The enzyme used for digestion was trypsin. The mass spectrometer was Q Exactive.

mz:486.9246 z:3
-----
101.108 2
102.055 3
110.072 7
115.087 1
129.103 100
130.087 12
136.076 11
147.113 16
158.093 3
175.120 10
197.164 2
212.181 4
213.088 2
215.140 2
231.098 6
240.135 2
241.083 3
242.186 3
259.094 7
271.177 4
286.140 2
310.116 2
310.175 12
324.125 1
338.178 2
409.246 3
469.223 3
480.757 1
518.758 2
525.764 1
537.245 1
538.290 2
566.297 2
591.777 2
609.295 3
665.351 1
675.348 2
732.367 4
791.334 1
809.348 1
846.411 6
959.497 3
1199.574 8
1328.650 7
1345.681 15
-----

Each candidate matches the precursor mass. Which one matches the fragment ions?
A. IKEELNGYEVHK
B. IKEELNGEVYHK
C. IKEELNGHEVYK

C
Match counts for b and y ions: 9 for A, 9 for B and 13 for C.

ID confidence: very strong, 99%
Peaks accounted for: y1 at 147.11; y2 at 310.18; y3 at 409.25; y4 at 538.29; y5 at 675.35; y5²⁺ at 338.18; y6 at 732.37; y7 at 846.41; y8 at 959.50; y10²⁺ at 609.30; y11 at 1345.68; b2 at 242.19; b9²⁺ at 525.76; y1-H2O at 129.10; y1-NH3 at 130.09; y10-H2O at 1199.57; y11-NH3 at 1328.65; b10-H2O²⁺ at 566.30; int. EE-CO at 231.10; int. EE-H2O at 241.08; int. EE at 259.09; imm(K) at 101.11; imm(E) at 102.06; imm(H) at 110.07; imm(Y) at 136.08